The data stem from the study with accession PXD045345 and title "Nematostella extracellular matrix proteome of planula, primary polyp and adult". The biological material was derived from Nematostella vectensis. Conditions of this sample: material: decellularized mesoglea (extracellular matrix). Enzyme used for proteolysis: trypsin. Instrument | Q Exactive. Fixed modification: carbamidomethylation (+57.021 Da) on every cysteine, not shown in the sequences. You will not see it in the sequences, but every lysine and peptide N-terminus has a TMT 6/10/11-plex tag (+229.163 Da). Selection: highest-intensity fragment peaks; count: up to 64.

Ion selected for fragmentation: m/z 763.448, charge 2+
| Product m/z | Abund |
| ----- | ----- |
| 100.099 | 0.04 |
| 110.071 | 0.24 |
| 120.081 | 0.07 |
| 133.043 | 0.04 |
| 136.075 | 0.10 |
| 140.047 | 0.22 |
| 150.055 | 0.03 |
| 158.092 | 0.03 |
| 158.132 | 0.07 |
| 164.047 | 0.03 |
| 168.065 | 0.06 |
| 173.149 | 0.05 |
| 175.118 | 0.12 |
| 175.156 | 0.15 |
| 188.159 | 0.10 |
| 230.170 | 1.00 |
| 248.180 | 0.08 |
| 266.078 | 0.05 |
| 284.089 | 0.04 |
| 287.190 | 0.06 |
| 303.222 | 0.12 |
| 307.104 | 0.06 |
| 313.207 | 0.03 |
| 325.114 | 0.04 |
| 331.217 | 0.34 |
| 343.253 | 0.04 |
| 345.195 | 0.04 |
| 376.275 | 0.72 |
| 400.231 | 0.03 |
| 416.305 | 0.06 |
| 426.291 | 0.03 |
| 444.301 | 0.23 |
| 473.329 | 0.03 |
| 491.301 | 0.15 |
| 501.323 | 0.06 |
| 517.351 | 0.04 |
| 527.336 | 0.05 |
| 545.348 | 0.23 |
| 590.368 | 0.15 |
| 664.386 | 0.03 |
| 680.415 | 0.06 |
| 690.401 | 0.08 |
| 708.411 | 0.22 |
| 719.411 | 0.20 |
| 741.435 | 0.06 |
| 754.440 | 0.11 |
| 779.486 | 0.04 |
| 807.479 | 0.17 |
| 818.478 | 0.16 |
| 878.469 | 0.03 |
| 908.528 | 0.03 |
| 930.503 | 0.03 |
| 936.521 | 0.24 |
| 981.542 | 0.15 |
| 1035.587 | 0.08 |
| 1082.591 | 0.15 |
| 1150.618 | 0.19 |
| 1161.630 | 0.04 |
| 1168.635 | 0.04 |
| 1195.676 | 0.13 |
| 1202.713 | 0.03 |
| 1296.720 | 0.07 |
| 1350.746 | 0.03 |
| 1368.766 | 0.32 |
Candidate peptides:
* TLTYVEVDK	99%
Modifications: only the fixed ones | Elemental formula: C64[13C]8H118N12[15N]2O21 | Theoretical neutral mass: 1524.8805 Da | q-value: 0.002 | Organism: Nematostella vectensis | Residues whose order the peaks leave open: none
Fragment assignments: imm. Y at 136.075, intact tag at 230.170, a1 at 303.222, b1 at 331.217, y1 at 376.275, a2 at 416.305, b2-H2O at 426.291, b2 at 444.301, y2 at 491.301, a3 at 517.351, b3-H2O at 527.336, b3 at 545.348, y3 at 590.368, a4 at 680.415, b4-H2O at 690.401, b4 at 708.411, y4 at 719.411, precursor-H2O++ at 754.440, a5 at 779.486, b5 at 807.479, y5 at 818.478, a6 at 908.528, b6 at 936.521, y6 at 981.542, b7 at 1035.587, y7 at 1082.591, b8 at 1150.618, y8 at 1195.676